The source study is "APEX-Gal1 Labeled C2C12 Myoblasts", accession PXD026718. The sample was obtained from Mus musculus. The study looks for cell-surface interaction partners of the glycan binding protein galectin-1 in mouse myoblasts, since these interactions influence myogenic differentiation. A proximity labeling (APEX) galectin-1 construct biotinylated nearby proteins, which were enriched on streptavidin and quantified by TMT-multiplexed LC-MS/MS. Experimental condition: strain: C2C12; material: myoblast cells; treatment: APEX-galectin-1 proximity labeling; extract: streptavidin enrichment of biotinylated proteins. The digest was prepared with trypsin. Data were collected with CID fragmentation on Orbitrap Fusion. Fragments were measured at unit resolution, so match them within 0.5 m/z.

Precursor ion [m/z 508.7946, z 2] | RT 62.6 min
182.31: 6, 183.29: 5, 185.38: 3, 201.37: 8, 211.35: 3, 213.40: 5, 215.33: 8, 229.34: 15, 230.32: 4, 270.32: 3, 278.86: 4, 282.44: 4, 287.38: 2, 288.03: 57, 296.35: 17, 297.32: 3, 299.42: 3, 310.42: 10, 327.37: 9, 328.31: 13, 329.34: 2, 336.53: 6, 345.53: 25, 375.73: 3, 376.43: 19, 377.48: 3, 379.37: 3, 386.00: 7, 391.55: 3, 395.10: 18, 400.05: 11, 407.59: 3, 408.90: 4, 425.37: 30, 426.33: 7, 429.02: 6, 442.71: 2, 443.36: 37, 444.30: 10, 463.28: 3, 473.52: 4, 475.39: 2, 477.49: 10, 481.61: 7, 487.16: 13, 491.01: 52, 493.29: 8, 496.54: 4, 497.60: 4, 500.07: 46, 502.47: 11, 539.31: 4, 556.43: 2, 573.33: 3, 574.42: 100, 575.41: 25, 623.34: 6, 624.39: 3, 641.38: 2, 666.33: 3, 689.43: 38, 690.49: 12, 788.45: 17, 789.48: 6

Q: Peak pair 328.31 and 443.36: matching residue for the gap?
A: The spacing comes out at 115.05. That corresponds to aspartate (D), residue mass 115.03.

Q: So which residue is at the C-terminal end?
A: Lysine, written K.

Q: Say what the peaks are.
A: 376.43 (y(1)); 477.49 (y(2)); 574.42 (y(3)); 689.43 (y(4)); 345.53 (y(4)^2+); 788.45 (y(5)); 395.10 (y(5)^2+); 229.34 (b(2)); 328.31 (b(3)); 443.36 (b(4)); 641.38 (b(6)); 211.35 (b(2)-H2O); 310.42 (b(3)-H2O); 425.37 (b(4)-H2O); 623.34 (b(6)-H2O); 201.37 (a(2)); 500.07 (p-H2O^2+); 377.48 (y(1) 13C); 426.33 (b(4)-H2O 13C); 444.30 (b(4) 13C); 575.41 (y(3) 13C); 624.39 (b(6)-H2O 13C); 690.49 (y(4) 13C); 789.48 (y(5) 13C)

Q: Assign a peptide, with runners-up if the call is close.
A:
1. EVVDPTK[TMT6plex] (confidence 99%)

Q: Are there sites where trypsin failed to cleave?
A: None.

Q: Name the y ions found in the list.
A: y1, y2, y3, y4 and y5.